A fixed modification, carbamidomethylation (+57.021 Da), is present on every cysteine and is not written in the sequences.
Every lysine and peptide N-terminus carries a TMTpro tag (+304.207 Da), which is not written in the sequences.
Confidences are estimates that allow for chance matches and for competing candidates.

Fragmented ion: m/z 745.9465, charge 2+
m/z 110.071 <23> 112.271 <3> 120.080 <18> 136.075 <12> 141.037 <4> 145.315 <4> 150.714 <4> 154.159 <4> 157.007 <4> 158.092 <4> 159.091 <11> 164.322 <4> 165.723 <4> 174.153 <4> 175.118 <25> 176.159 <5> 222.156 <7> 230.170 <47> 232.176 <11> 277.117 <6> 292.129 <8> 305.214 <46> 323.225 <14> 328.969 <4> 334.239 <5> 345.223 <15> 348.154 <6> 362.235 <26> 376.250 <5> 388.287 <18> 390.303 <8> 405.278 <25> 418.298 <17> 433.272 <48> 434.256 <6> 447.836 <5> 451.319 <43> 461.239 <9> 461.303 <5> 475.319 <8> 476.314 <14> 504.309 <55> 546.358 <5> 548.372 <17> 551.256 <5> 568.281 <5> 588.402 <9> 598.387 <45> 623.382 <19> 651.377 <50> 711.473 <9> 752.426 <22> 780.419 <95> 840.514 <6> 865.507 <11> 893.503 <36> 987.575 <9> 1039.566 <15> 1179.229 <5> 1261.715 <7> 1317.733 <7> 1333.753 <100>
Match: GAAFEIFK
ID confidence: 0.99
Competing matches: none
Mods: only the fixed ones
Formula: C59[13C]14H113N11[15N]4O17
Calculated mass: 1489.8790 Da
Error: -0.4 ppm
Explained intensity: 56%
Bond coverage: 7 of 7
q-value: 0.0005
Source protein: ATP-dependent translocase ABCB1 (Abcb1b, P06795)
Organism: Mus musculus
Neutral mass: 1489.878 Da
Order not shown by the fragments: none
Matched peaks: imm. F = 120.080, int. FE = 277.117, tag ion = 305.214, a1 = 334.239, int. AFE = 348.154, b1 = 362.235, a2 = 405.278, b2 = 433.272, y1 = 451.319, int. AFEI = 461.239, a3 = 476.314, b3 = 504.309, y2 = 598.387, a4 = 623.382, b4 = 651.377, y3 = 711.473, a5 = 752.426, b5 = 780.419, y4 = 840.514, a6 = 865.507, b6 = 893.503, y5 = 987.575

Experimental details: Species: Mus musculus. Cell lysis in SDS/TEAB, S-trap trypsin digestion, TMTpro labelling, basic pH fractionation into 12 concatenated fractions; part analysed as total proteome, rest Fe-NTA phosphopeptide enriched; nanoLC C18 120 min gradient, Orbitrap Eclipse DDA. Sample details: material: chondrocytes; extract: total protein (unenriched); fraction: 03. Protease for the digest: trypsin.